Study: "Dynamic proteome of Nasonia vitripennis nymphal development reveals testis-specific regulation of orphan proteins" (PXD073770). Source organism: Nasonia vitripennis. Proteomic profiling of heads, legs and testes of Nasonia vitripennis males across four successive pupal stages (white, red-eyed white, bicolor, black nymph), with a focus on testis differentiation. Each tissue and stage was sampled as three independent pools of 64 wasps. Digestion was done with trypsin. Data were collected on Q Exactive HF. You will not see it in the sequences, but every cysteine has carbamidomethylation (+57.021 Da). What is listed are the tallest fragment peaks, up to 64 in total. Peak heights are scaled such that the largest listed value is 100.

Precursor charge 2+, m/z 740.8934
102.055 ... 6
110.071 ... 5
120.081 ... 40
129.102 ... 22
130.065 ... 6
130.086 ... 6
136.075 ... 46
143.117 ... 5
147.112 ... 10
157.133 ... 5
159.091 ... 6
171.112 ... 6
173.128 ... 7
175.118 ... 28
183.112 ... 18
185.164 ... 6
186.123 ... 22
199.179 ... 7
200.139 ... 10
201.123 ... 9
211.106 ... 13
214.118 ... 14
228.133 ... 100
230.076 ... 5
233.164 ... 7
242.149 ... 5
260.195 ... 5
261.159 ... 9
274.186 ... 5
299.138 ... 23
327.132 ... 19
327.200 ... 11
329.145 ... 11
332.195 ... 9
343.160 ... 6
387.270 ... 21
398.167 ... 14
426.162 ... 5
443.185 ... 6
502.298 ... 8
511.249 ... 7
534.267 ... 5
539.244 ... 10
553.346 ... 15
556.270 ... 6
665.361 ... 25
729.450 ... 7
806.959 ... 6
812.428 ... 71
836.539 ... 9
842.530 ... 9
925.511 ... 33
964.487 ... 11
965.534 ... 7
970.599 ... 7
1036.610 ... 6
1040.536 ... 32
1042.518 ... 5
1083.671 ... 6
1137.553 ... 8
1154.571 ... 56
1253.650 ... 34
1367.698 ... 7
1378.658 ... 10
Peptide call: INVNDIFYDLVR
Certainty: almost certain
Modified residues: none
Chemical formula: C68H105N17O20
Mass error: +0.0 ppm
Bond coverage: 11 of 11
Organism: Nasonia vitripennis
Neutral mass: 1479.772 Da
Order not shown by the fragments: none
Fragment annotation:
b2	228.133
y6	812.428
y9	1154.571
imm(Y)	136.075
imm(F)	120.081
y10	1253.650
y7	925.511
y8	1040.536
y1	175.118
y5	665.361
int NV-28	186.123
y3	387.270
int NV	214.118
b2-17	211.106
b3	327.200
int VND	329.145
b5-17	539.244
a2	200.139
int IF	261.159
y4	502.298
y9-17	1137.553
int IF-28	233.164
y11	1367.698
int NDI	343.160
int NVND	443.185
b5	556.270
int FYD	426.162
y2	274.186
int ND	230.076
Probable co-eluting peptide: YYALQILEQVIK/2 at m/z 740.92, with y1 147.112, y2 260.195, b2 327.132, b3 398.167, y6 729.450, y7 842.530, y9 1083.671